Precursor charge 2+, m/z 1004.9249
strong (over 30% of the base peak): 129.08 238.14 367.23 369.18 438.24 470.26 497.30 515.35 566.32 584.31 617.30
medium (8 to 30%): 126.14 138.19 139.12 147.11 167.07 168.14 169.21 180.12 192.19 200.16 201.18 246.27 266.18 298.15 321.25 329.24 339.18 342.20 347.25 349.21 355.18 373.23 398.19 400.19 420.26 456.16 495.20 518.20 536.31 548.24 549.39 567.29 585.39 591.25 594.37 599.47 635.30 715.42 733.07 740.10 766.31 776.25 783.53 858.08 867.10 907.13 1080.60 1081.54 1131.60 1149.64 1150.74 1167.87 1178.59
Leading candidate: S[+79.9663]PAEAKS[+79.9663]PAEAKS[+79.9663]PATVK [almost certain, 99%]
PTMs: phosphorylation on S1, phosphorylation on S7 and phosphorylation on S13
Calculated mass: 2007.8357 Da
Precursor mass error: -0.2 ppm
Source protein: Neurofilament heavy polypeptide (Nefh, P19246)
Location: 625-642
Taxon: Mus musculus
Peak identities: 129.08 y1-H2O, 515.35 y5, 238.14 b3-H3PO4, 566.32 b6-H3PO4, 584.31 y6-H3PO4, 367.23 b4-H3PO4, 438.24 b5-H3PO4, 1080.60 y11-H3PO4, 347.25 y3, 585.39 y6-H3PO4 isotope, 246.27 y2, 147.11 y1, 783.53 y8-H3PO4, 1178.59 y11, 167.07 b2-H3PO4, 518.20 b5-H2O, 329.24 y3-H2O, 400.19 y4-H2O, 536.31 b5, 567.29 b6-H3PO4 isotope

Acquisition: In terms of species, the sample is from Mus musculus. Sample conditions: material: spinal cord lysate; extract: SDS-PAGE gel slice, in-gel trypsin digest. Instrument: Orbitrap Fusion Lumos. Fragment tolerance: 0.5 m/z.